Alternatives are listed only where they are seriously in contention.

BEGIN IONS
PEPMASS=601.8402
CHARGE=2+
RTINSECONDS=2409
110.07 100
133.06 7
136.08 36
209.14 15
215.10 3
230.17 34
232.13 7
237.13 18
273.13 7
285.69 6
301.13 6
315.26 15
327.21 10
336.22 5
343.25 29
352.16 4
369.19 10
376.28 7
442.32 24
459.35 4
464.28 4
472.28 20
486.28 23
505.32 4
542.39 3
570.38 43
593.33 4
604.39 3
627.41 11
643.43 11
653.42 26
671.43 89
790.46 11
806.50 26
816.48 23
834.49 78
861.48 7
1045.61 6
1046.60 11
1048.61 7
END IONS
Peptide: [TMT6plex]-IVQTYHVN - confident, 99%
Mods: a TMT 6/10/11-plex tag on the N-terminus; Monoisotopic mass: 1201.6658 Da; Precursor mass error: +0.0 ppm; Backbone bonds with an ion: 7 of 7; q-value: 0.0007; Order not fixed by the main ion series: none
What each peak is:
- 110.07: Imm-H
- 133.06: y1
- 136.08: Imm-Y
- 209.14: int HV-CO
- 215.10: y2-NH3
- 230.17: cleaved tag
- 232.13: y2
- 237.13: int HV
- 273.13: int YH-CO
- 301.13: int YH
- 315.26: a1
- 343.25: b1
- 352.16: y3-NH3
- 369.19: y3
- 442.32: b2
- 486.28: b6++
- 542.39: a3
- 570.38: b3
- 643.43: a4
- 653.42: b4-H2O
- 671.43: b4
- 806.50: a5
- 816.48: b5-H2O
- 834.49: b5

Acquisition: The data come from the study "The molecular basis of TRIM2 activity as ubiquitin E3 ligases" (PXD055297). The study's record names Homo sapiens and Mus musculus. Conditions of this sample: method: TMT isobaric labelling, high pH reversed-phase fractionation, nanoLC-MS/MS DDA; fraction: fraction 11. Proteins were proteolysed with trypsin. Fragmentation = HCD.